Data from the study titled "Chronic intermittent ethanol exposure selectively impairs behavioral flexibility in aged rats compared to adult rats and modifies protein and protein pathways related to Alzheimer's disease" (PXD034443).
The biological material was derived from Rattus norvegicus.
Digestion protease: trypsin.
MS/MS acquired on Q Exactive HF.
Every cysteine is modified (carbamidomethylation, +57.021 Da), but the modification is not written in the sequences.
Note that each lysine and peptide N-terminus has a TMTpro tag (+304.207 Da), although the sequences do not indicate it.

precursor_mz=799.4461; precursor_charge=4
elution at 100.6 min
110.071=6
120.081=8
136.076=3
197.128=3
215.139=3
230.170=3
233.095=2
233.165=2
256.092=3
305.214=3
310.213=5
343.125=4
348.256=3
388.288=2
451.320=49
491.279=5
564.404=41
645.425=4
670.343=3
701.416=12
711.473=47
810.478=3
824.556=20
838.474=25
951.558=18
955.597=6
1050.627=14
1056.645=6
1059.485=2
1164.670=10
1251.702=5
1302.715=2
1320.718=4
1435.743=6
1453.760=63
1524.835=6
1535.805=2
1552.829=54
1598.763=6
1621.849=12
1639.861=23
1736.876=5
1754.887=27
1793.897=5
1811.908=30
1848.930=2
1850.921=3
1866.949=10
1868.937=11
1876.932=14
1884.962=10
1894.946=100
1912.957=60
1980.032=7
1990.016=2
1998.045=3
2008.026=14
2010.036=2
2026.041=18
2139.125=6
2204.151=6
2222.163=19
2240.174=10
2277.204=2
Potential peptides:
#1 GEPLHIVNSSDVSDGTLLTMLFIK | very high, 99%
Formula: C131[13C]14H238N30[15N]4O43S
Theoretical neutral mass: 3193.7554 Da
Matched intensity: 88%
Bonds covered: 20 of 23
Protein's organism: Rattus norvegicus
Fragment annotation: 451.320: y1 +K, 564.404: y2 +I, 711.473: y3 +F, 824.556: y4 +L, 955.597: y5 +M, 1056.645: y6 +T, 491.279: b2 +GE, 701.416: b4 +PL, 838.474: b5 +H, 951.558: b6 +I, 1050.627: b7 +V, 1164.670: b8 +N, 1251.702: b9 +S, 1453.760: b11 +SD, 1552.829: b12 +V, 1639.861: b13 +S, 1754.887: b14 +D, 1811.908: b15 +G, 1912.957: b16 +T, 2026.041: b17 +L, 2139.125: b18 +L, 2240.174: b19 +T, 1320.718: b10-H2O, 1435.743: b11-H2O, 1535.805: b12-NH3, 1621.849: b13-H2O, 1736.876: b14-H2O, 1793.897: b15-H2O, 1894.946: b16-H2O, 2008.026: b17-H2O, 2222.163: b19-H2O, 810.478: a5, 1524.835: a12, 1884.962: a16, 1998.045: a17, 197.128: internal TL-H2O, 215.139: internal TL, 233.095: internal TM, 110.071: Imm-H, 120.081: Imm-F, 305.214: tag ion